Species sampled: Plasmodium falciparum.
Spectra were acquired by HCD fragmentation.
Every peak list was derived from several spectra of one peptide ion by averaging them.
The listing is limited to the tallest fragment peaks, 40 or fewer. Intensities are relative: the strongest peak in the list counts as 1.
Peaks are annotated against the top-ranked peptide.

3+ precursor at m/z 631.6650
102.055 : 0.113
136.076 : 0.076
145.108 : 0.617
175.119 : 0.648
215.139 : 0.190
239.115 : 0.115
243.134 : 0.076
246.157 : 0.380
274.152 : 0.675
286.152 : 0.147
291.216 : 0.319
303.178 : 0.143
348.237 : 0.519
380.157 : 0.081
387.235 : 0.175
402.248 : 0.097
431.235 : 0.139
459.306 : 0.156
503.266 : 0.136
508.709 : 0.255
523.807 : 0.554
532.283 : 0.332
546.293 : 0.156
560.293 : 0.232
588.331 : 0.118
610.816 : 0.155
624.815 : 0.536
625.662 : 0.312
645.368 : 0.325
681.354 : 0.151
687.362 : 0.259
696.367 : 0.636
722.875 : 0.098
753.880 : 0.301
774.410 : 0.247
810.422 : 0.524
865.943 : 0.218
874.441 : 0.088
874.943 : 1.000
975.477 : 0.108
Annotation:
ion	m/z
y1 +R	175.119
y2 +Q	303.178
y3 +Q	431.235
y4 +T	532.283
y5 +I	645.368
y6 +E	774.410
y7++ +K[iTRAQ4plex]	523.807
y8++ +E	588.331
y10++ +ES	696.367
y11++ +D	753.880
y12++ +I	810.422
b1 +[iTRAQ4plex]-E	274.152
b2 +I	387.235
b7++	560.293
b8++ +E	624.815
b9++ +I	681.354
y2-NH3	286.152
y10-H2O++	687.362
b10-H2O++	722.875
a1	246.157
prec-H2O+++	625.662
int(IT)	215.139
int(EI)	243.134
int(EK[iTRAQ4plex])	402.248
immonium E	102.055
intact tag	145.108
Interpretation: [iTRAQ4plex]-EIDESEK[iTRAQ4plex]EITQQR [0.99]
Modifications: an iTRAQ 4-plex tag on the N-terminus and an iTRAQ 4-plex tag on K7
Monoisotopic mass: 1891.9731 Da
Bond coverage: 11 of 12